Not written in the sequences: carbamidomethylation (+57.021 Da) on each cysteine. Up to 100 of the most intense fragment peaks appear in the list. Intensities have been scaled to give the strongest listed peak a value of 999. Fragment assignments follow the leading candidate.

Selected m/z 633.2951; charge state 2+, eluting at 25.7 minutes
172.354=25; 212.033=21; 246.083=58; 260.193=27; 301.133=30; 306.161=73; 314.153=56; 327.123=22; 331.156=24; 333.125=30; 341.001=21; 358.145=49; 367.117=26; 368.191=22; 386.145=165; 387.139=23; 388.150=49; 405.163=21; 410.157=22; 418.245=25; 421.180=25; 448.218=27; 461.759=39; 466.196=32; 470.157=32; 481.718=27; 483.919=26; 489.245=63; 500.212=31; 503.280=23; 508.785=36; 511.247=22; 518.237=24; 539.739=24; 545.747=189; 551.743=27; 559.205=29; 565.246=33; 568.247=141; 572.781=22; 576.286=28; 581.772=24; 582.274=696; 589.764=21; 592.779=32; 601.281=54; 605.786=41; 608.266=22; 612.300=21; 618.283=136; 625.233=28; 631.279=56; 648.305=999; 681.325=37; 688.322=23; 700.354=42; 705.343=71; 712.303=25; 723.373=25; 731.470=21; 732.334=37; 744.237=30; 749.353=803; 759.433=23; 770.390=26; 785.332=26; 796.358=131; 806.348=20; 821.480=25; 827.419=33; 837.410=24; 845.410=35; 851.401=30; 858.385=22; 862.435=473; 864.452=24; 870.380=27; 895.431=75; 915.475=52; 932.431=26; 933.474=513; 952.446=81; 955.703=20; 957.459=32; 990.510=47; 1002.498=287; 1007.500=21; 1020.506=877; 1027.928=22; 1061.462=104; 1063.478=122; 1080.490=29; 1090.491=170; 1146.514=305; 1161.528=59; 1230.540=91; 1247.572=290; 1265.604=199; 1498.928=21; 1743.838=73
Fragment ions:
  648.305 y5+
  1020.506 y9+
  749.353 y6+
  933.474 y8+
  862.435 y7+
  1002.498 y9-H2O+
  386.145 b4-H2O+
  618.283 b6+
  631.279 y5-NH3+
  915.475 y8-H2O+
  732.334 y6-NH3+
  845.410 y7-NH3+
  500.212 b5-NH3+
  333.125 b3+
Potential peptides: {"NMSALTPNFDR": "99%"}
PTMs: none; Molecular formula: C53H84N16O18S; Calculated mass: 1264.5870 Da; Precursor mass error: -9.0 ppm; Explained intensity: 48%; Bond coverage: 5 of 10; Source protein: Aldehyde dehydrogenase (PDIGIT_LOCUS15357, A0A9W4XS15); Protein positions: 469-479; Protein's organism: Periconia digitata

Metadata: Sample organism: Periconia digitata. Recorded for this sample: strain: Y3 (CNCM I-4278); material: mycelium. Proteins were cut into peptides with trypsin. What were the spectra measured on? timsTOF Pro.